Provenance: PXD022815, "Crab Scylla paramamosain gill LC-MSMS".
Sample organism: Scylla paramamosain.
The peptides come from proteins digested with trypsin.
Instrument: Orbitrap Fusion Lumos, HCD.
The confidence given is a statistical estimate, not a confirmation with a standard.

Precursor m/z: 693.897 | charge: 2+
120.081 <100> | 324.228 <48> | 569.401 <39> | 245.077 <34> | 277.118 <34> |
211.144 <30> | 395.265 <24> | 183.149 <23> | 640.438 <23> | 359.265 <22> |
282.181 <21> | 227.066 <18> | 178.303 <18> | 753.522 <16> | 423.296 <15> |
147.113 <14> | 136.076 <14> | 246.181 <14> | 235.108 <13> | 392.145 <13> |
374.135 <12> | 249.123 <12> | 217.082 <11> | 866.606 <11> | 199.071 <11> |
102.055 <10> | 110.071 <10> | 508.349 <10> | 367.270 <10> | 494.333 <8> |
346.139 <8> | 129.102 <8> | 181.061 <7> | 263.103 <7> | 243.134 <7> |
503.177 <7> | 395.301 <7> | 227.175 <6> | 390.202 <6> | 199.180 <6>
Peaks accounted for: 102.055 is a1 | 120.081 is Imm-F | 129.102 is y1-H2O | 147.113 is y1 | 183.149 is int PI-CO | 199.180 is int LL-CO | 211.144 is int PI | 217.082 is a2 | 227.066 is b2-H2O | 227.175 is int LL | 235.108 is int DF-CO | 243.134 is int EL | 245.077 is b2 | 246.181 is y2 | 249.123 is int FE-CO | 263.103 is int DF | 277.118 is int FE | 282.181 is int LAP | 324.228 is int PIL | 359.265 is y3 | 374.135 is b3-H2O | 390.202 is int FEL | 392.145 is b3 | 395.265 is int LLAP | 423.296 is int PILV | 503.177 is b4-H2O | 569.401 is y5 | 640.438 is y6 | 753.522 is y7 | 866.606 is y8
Suggested sequence: EDFELLAPILVK, 99%
PTMs: none
Formula: C66H107N13O19
Backbone bonds with an ion: 9 of 11
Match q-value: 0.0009
Protein match: Globin domain-containing protein (O3P69_006934, A0AAW0U1K1)
Neutral mass: 1385.779 Da